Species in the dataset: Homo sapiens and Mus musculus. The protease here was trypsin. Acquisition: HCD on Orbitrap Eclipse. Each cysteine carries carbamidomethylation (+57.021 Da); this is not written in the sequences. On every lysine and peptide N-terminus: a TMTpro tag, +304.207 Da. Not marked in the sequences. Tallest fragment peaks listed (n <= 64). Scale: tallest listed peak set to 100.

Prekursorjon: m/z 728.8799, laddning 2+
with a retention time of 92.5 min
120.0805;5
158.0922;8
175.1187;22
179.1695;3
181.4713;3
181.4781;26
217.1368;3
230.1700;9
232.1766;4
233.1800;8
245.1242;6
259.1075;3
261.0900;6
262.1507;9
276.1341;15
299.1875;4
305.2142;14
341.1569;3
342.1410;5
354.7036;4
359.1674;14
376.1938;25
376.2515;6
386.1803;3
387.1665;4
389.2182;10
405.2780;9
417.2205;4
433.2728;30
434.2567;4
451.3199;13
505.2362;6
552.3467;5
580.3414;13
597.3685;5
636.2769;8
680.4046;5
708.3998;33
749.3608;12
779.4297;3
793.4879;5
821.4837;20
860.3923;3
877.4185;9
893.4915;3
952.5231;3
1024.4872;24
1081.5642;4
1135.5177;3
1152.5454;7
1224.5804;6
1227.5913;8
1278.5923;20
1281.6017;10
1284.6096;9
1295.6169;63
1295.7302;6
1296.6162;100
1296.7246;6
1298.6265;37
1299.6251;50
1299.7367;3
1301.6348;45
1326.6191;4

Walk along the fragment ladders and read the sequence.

With a charge of 2+, the precursor at m/z 728.8799 amounts to 1455.745 Da as a neutral molecule.

The y series goes from the C-terminus, and its starting value is water plus a proton (19.018):
y1 175.1187: +156.1009 = R
y2 262.1507: +87.0320 = S
y3 376.1938: +114.0431 = N
y4 505.2362: +129.0424 = E
y5 636.2769: +131.0407 = M
y6 749.3608: +113.0839 = L/I
y7 877.4185: +128.0577 = Q
y8 1024.4872: +147.0687 = F
Spacing between the final y ion and MH+: 432.27 = Q with the terminal +304.21

b-ion ladder, read starting at the N-terminus, from a single proton (1.007):
b1 433.2728: +432.2655 = Q with the terminal +304.21
b2 580.3414: +147.0686 = F
b3 708.3998: +128.0584 = Q
b4 821.4837: +113.0839 = L/I
b5 952.5231: +131.0394 = M
b6 1081.5642: +129.0411 = E
What remains between the final b ion and the whole peptide (MH+, less water)? 357.18 = an unresolved gap

The spectrum is assigned to QFQLMENSR, calculated mass 1455.746 Da. The masses do not tell L from I, so that choice is not read from the ladders.

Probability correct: 0.99
Annotation: {"b(3)": 708.3998, "b(1)": 433.2728, "y(3)": 376.1938, "y(8)": 1024.4872, "y(1)": 175.1187, "b(4)": 821.4837, "y(3)-NH3": 359.1674, "intact tag": 305.2142, "b(2)": 580.3414, "y(6)": 749.3608, "int(FQL)": 389.2182, "y(2)": 262.1507, "a(1)": 405.2780, "y(7)": 877.4185, "y(5)": 636.2769, "y(1)-NH3": 158.0922, "y(4)": 505.2362, "y(2)-NH3": 245.1242, "immonium F": 120.0805, "a(2)": 552.3467, "a(3)": 680.4046, "a(4)": 793.4879, "b(6)": 1081.5642, "y(7)-NH3": 860.3923, "b(5)": 952.5231}